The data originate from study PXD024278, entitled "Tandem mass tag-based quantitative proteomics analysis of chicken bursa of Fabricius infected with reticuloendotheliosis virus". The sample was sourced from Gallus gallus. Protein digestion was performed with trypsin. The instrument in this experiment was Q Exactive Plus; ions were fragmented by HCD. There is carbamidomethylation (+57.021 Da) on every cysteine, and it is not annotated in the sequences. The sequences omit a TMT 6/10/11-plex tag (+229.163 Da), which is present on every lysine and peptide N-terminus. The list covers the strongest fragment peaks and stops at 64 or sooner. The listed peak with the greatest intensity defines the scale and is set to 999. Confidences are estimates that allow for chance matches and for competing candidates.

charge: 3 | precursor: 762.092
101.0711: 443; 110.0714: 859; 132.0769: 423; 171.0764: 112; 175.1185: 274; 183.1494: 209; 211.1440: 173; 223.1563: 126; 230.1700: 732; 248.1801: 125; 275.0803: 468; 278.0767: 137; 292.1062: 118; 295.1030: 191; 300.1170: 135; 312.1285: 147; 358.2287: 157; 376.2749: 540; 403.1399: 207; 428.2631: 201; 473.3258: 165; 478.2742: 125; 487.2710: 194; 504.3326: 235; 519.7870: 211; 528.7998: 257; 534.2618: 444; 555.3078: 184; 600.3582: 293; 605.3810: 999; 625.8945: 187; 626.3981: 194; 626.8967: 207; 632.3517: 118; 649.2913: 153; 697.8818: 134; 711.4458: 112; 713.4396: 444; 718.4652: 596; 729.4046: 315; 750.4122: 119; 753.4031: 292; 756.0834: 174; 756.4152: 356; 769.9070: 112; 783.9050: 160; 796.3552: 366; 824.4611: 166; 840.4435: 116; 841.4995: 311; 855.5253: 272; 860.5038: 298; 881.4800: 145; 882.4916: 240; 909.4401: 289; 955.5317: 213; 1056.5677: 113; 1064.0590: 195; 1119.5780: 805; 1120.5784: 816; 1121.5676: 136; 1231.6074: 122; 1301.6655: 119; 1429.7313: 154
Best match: QELLQNTASSQHLTQK
Certainty: 99%
Formula: C92[13C]8H168N26[15N]2O32; Theoretical neutral mass: 2283.2589 Da; Backbone bonds with an ion: 12 of 15; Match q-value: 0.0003; Protein's organism: Gallus gallus; Residues the ladder does not order: T7-S10
Fragment ions:
101.0711: 443 = imm Q; 110.0714: 859 = imm H; 132.0769: 423 = none; 171.0764: 112 = none; 175.1185: 274 = none; 183.1494: 209 = none; 211.1440: 173 = none; 223.1563: 126 = none; 230.1700: 732 = whole tag; 248.1801: 125 = none; 275.0803: 468 = none; 278.0767: 137 = none; 292.1062: 118 = none; 295.1030: 191 = none; 300.1170: 135 = none; 312.1285: 147 = none; 358.2287: 157 = b1; 376.2749: 540 = y1; 403.1399: 207 = none; 428.2631: 201 = y5 2+; 473.3258: 165 = none; 478.2742: 125 = none; 487.2710: 194 = b2; 504.3326: 235 = y2; 519.7870: 211 = none; 528.7998: 257 = none; 534.2618: 444 = none; 555.3078: 184 = none; 600.3582: 293 = b3; 605.3810: 999 = y3; 625.8945: 187 = none; 626.3981: 194 = none; 626.8967: 207 = none; 632.3517: 118 = none; 649.2913: 153 = none; 697.8818: 134 = none; 711.4458: 112 = none; 713.4396: 444 = b4; 718.4652: 596 = y4; 729.4046: 315 = none; 750.4122: 119 = none; 753.4031: 292 = none; 756.0834: 174 = prec-H2O 3+; 756.4152: 356 = prec-NH3 3+; 769.9070: 112 = none; 783.9050: 160 = b12 2+; 796.3552: 366 = none; 824.4611: 166 = b5-NH3; 840.4435: 116 = b13 2+; 841.4995: 311 = b5; 855.5253: 272 = y5; 860.5038: 298 = none; 881.4800: 145 = none; 882.4916: 240 = none; 909.4401: 289 = none; 955.5317: 213 = b6; 1056.5677: 113 = none; 1064.0590: 195 = none; 1119.5780: 805 = none; 1120.5784: 816 = none; 1121.5676: 136 = none; 1231.6074: 122 = none; 1301.6655: 119 = b10; 1429.7313: 154 = b11